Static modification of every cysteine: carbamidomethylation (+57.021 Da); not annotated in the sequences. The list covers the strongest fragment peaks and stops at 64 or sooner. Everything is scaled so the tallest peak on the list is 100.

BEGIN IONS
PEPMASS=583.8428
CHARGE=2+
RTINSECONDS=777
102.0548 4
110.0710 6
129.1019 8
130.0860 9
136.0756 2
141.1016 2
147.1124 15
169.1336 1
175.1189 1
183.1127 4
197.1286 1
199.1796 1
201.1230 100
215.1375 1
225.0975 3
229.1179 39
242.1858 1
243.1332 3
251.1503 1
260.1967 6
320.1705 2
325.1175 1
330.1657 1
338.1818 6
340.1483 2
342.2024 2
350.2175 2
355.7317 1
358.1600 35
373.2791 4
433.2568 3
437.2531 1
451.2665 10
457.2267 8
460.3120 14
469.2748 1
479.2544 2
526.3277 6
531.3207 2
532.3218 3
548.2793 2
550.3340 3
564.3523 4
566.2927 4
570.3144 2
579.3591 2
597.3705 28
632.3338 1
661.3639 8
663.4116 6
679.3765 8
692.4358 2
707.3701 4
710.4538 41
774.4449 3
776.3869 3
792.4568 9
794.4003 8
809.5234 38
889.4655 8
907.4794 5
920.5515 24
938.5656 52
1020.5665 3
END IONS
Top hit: SELVHIDIIK
Estimated probability: 70%
Could also be: SLEVHIDIIK [15%]; none of these [15%]
Neutral mass: 1165.671 Da
Peak identities for the leading candidate: 147.1124 [y1+], 260.1967 [y2+], 373.2791 [y3+], 330.1657 [b3+], 566.2927 [b5+], 679.3765 [b6+], 794.4003 [b7+], 907.4794 [b8+], 1020.5665 [b9+], 129.1019 [y1-H2O+], 130.0860 [y1-NH3+], 242.1858 [y2-H2O+], 531.3207 [y9-H2O++], 548.2793 [b5-H2O+], 661.3639 [b6-H2O+], 776.3869 [b7-H2O+], 889.4655 [b8-H2O+], 102.0548 [E immonium], 110.0710 [H immonium]

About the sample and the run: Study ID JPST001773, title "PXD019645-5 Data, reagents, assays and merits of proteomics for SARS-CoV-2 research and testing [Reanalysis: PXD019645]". Protease used: trypsin. Note that the instrument was Orbitrap Fusion Lumos.